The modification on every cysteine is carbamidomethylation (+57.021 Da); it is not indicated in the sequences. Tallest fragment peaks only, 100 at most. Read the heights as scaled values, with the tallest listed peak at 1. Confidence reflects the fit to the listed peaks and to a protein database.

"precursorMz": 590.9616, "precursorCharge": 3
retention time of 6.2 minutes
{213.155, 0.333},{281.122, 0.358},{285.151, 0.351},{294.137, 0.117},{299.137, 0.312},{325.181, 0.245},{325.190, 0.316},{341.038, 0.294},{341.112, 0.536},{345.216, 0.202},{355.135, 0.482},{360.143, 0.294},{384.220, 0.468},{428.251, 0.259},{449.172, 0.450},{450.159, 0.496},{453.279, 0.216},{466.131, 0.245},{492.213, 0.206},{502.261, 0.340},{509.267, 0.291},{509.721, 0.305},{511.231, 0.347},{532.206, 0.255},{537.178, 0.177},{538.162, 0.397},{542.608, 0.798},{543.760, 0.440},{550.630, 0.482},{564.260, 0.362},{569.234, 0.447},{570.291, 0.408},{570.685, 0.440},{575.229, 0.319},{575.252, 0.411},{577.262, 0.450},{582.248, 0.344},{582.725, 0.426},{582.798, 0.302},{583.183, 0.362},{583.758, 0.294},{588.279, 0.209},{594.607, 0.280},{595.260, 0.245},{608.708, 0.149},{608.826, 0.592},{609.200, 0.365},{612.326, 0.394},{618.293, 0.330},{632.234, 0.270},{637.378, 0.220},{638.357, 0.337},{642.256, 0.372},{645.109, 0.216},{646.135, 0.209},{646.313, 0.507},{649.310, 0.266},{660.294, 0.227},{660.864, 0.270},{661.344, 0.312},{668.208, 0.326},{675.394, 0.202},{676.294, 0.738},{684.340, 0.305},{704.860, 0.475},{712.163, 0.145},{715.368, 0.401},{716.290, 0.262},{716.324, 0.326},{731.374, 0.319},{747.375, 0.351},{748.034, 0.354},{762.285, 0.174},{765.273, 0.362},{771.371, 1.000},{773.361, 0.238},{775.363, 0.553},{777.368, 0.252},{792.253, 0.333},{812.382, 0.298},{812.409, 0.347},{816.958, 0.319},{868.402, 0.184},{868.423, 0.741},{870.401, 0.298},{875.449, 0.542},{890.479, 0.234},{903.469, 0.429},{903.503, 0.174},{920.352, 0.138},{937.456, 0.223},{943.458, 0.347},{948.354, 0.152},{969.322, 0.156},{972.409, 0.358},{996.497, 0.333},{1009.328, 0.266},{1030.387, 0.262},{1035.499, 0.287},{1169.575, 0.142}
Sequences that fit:
* (ac)-SHPSPQVKPSNPSNPR, 99%
Modified residues: acetylation on the N-terminus | Elemental formula: C75H119N25O25 | Calculated mass: 1769.8809 Da | Intensity explained: 16% | Cleavages seen: 8 of 15 | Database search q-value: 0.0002 | Neutral mass: 1769.863 Da
Assignments: y5 570.291, y6 684.340, y7 771.371, y8 868.423, y11²⁺ 612.326, y12²⁺ 660.864, b6 676.294, b7 775.363, b8 903.469, y15-H2O²⁺ 812.409, a7 747.375

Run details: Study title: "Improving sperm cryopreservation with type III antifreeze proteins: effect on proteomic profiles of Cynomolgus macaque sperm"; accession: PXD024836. Experimental condition: organism: Macaca fascicularis; material: sperm. enzyme=trypsin. Acquired on timsTOF Pro.